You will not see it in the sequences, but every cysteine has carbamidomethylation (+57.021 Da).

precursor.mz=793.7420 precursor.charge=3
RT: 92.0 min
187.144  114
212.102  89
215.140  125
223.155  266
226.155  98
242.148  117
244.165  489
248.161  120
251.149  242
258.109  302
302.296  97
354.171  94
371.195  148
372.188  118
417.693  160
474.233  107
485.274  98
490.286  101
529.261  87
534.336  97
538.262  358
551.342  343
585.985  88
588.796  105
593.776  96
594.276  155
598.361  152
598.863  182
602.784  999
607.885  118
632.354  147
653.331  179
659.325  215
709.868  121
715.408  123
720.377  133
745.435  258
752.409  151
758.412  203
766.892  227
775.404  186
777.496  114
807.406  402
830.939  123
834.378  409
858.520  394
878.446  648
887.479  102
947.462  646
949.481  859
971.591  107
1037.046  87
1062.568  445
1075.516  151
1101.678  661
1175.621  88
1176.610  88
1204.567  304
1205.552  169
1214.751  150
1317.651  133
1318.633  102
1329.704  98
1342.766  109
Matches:
1) M[+15.9949]TSRDNLLQELLAASTEEITK, probability 99%
Modifications: oxidation on M1; Formula: C99H171N27O38S; Monoisotopic mass: 2378.1999 Da; Mass error: +1.8 ppm; Bond coverage: 11 of 20; From protein: Uncharacterized protein (Esi_0062_0090, D8LR53); Protein positions: 81-101; Protein's organism: Ectocarpus siliculosus; Observed mass: 2378.204 Da; Residues the ladder does not order: M1-L7, T16-E17, E18-I19, T20-K21
Annotation:
ion	m/z
b10++	602.784
y9	949.481
y8	878.446
b8	947.462
y10	1062.568
b7	834.378
y7	807.406
b9++	538.262
b10	1204.567
internal QE	258.109
b11++	659.325
b7++	417.693
b10-NH3++	594.276
b9	1075.516
internal LQE	371.195
y6	720.377
b11	1317.651
internal IT	215.140
y2	248.161
internal LQ	242.148
internal IT-CO	187.144
b8++	474.233
y4	490.286
b10-H2O++	593.776
b9-H2O++	529.261

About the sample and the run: The sample was sourced from Ectocarpus siliculosus. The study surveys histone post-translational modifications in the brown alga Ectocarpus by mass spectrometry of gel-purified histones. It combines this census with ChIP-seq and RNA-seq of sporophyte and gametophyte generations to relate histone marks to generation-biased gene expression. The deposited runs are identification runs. Sample details: strain: Ec32; material: histones from isolated nuclei; extract: acid-extracted histones, SDS-PAGE gel band, protease digest. Protease for the digest: trypsin. Instrument: Q Exactive HF-X, HCD.